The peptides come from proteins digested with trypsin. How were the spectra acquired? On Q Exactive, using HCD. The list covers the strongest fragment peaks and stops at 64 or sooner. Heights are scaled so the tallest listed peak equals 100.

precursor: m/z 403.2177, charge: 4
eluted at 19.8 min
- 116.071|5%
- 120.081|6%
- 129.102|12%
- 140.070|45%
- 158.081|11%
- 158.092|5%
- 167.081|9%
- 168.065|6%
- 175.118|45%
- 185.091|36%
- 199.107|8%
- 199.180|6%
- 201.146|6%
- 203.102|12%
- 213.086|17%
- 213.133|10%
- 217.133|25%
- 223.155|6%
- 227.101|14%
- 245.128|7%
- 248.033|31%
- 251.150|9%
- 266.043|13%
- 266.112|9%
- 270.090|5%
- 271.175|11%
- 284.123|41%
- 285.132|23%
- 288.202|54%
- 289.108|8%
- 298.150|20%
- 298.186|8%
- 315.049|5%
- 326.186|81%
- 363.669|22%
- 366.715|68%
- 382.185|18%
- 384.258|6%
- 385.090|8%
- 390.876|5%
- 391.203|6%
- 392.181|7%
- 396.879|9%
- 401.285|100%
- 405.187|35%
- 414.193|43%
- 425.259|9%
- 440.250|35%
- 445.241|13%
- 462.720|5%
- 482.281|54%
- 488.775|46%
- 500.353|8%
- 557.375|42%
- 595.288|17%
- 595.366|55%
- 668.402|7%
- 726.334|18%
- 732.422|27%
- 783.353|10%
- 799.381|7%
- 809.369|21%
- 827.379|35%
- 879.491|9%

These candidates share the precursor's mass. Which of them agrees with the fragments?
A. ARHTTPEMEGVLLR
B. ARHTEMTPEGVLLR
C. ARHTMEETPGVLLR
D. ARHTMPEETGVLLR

B, i.e. ARHTEMTPEGVLLR.

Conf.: 0.99
Marked peaks: 158.092 = y1-NH3, 175.118 = y1, 201.146 = y3++, 266.112 = internal PEG-H2O, 271.175 = y2-NH3, 284.123 = internal PEG, 288.202 = y2, 298.150 = b5++, 363.669 = b6++, 384.258 = y3-NH3, 401.285 = y3, 405.187 = b7-H2O++, 414.193 = b7++, 462.720 = b8++, 500.353 = y4, 557.375 = y5, 595.288 = b5, 668.402 = y6-H2O, 726.334 = b6, 799.381 = a7, 809.369 = b7-H2O, 827.379 = b7